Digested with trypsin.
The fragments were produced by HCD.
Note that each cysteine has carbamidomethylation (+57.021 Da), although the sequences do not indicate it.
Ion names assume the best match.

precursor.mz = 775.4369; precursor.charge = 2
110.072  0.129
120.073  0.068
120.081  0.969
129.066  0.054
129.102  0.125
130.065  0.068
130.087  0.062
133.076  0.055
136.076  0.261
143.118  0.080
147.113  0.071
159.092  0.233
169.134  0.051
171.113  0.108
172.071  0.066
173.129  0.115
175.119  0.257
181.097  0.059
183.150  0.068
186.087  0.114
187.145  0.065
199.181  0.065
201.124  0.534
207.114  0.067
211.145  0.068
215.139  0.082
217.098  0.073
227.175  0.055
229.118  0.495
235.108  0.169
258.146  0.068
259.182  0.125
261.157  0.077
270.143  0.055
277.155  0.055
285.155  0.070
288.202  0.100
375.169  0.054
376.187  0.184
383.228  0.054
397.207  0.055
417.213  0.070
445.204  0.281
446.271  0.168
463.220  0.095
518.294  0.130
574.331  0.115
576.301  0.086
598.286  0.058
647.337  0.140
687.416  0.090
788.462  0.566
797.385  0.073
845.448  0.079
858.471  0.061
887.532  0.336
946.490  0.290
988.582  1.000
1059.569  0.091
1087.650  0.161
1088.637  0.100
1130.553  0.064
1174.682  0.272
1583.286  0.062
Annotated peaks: 175.119 is y1; 446.271 is y4; 574.331 is y5; 687.416 is y6; 788.462 is y7; 887.532 is y8; 988.582 is y9; 1087.650 is y10; 1174.682 is y11; 229.118 is b2; 376.187 is b3; 463.220 is b4; 445.204 is b4-H2O; 845.448 is b8-H2O; 201.124 is a2; 187.145 is internal-TL-CO; 207.114 is internal-FS-CO; 215.139 is internal-TL; 217.098 is internal-FS-H2O; 235.108 is internal-FS; 120.081 is imm. F
Top hit: DLFSVTVTLQSLAR - almost certain
PTMs: none; Formula: C69H116N18O22; Theoretical neutral mass: 1548.8512 Da; Share of listed intensity explained: 61%; Neutral mass: 1548.859 Da; Order not fixed by the main ion series: D1-L2, S11-A13